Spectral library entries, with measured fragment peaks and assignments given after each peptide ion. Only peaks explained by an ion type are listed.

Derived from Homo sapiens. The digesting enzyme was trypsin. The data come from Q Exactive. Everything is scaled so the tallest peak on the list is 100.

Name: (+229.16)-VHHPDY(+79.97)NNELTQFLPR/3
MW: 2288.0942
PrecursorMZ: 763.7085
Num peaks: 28
110.071 5 H immonium
175.119 3 y_1
213.087 2 internal-PD
216.042 1 Y(ph) immonium
235.119 1 internal-HP
255.145 5 y_2-NH3
272.171 23 y_2
301.249 2 a_1
302.184 4 b_3 2+
329.245 9 b_1
385.255 7 y_3
408.224 15 b_5 2+
438.307 7 a_2
456.115 7 internal-PDY(+79.97)
466.303 59 b_2
529.739 17 b_6 2+
532.324 25 y_4
575.366 34 a_3
586.761 13 b_7 2+
603.361 100 b_3
643.782 23 b_8 2+
660.382 15 y_5
708.302 60 b_9 2+
757.702 23 precursor-H2O 3+
758.033 38 precursor-NH3 3+
761.428 70 y_6
843.878 82 y_13 2+
874.513 69 y_7
Estimated confidence: 99%

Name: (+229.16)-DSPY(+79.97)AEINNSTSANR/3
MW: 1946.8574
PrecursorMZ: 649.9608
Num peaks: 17
175.119 1 y_1
201.087 3 internal-AE
216.042 2 Y(ph) immonium
289.162 2 y_2
360.198 2 y_3
432.231 10 b_2
447.230 13 y_4
548.278 24 y_5
617.297 3 precursor-H3PO4 3+
635.310 22 y_6
732.326 7 y_7-NH3
749.353 32 y_7
772.312 41 b_4
843.351 32 b_5
846.370 25 y_8-NH3
863.395 54 y_8
972.392 100 b_6
Estimated confidence: 99%

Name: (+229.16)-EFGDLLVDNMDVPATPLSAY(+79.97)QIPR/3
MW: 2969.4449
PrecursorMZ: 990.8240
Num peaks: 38
136.076 2 Y immonium
141.102 1 internal-PA-CO
169.097 4 internal-PA
230.077 2 internal-DN
230.170 2 intact tag
246.091 1 internal-NM
252.134 1 internal-PAT-H2O
270.145 7 internal-PAT
272.172 9 y_2
329.144 2 internal-VDN
361.117 3 internal-DNM
385.256 2 y_3
476.145 11 internal-DNMD
480.281 2 internal-PATPL
506.285 2 b_2
513.314 2 y_4
553.773 3 y_9-H2O 2+
562.778 14 y_9 2+
604.296 5 y_10-H2O 2+
613.302 10 y_10 2+
678.334 19 b_4
688.341 15 y_12-H2O 2+
697.347 38 y_12 2+
756.344 8 y_5
791.418 42 b_5
827.380 8 y_6
904.502 79 b_6
914.413 36 y_7
1003.570 58 b_7
1027.498 8 y_8
1118.598 25 b_8
1124.550 87 y_9
1225.598 13 y_10
1232.636 12 b_9
1375.676 13 y_12-H2O
1393.686 100 y_12
1478.706 41 b_11
1577.775 44 b_12
Estimated confidence: 99%

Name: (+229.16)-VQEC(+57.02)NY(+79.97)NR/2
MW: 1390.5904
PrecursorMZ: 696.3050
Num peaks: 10
175.119 6 y_1
216.042 4 Y(ph) immonium
301.250 9 a_1
329.245 16 b_1
457.302 16 b_2
586.344 23 b_3
647.315 80 precursor-H3PO4 2+
687.293 100 precursor-H2O 2+
746.374 15 b_4
860.417 25 b_5
Estimated confidence: 99%